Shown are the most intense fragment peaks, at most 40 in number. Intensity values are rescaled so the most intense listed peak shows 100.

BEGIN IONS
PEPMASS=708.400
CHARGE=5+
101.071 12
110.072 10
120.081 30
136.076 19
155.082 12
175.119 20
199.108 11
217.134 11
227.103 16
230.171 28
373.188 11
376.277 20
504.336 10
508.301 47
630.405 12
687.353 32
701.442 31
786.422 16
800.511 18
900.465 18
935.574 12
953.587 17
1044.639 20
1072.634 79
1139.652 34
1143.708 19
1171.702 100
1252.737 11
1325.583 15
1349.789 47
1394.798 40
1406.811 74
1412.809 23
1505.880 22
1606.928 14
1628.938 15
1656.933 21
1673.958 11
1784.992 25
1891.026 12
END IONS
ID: [TMT6plex]-YK[TMT6plex]GQHVPGSPFQFTVGPLGEGGAHK[TMT6plex]VR
Posterior probability: 0.99
Modifications: a TMT 6/10/11-plex tag on the N-terminus, a TMT 6/10/11-plex tag on K2 and a TMT 6/10/11-plex tag on K25 | Chemical formula: C154[13C]12H256N41[15N]3O41 | Calculated monoisotopic mass: 3536.9613 Da | Share of listed intensity explained: 72% | Cleavages seen: 14 of 26 | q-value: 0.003 | Order not fixed by the main ion series: Y1-Q4, P7-S9, P10-F11, G19-E20, G21-V26
Fragment matches: 101.071: imm(Q); 110.072: imm(H); 120.081: imm(F); 136.076: imm(Y); 155.082: internal PG; 175.119: y1; 230.171: intact tag; 373.188: internal PFQ; 935.574: b4; 953.587: y7; 1044.639: a5; 1072.634: b5; 1139.652: y9; 1143.708: a6; 1171.702: b6; 1252.737: y10; 1349.789: y11; 1394.798: b9-H2O; 1406.811: y12; 1412.809: b9; 1505.880: y13; 1606.928: y14; 1628.938: a11; 1656.933: b11; 1784.992: b12

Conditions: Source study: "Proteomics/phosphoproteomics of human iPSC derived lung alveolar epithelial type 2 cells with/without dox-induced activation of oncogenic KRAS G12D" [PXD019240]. The sample was sourced from Homo sapiens. Experimental condition: strain: iPSC line with NKX2-1 GFP and SFTPC tdTomato reporters; material: iPSC-derived alveolar epithelial type 2 cells; genotype: doxycycline-inducible KRAS G12D in AAVS1; extract: whole proteome; tmt mix: doxycycline vs vehicle. The protease used was trypsin. Instrument | Q Exactive HF-X. Fragments with a clear isotope pattern were recalculated as singly charged ions.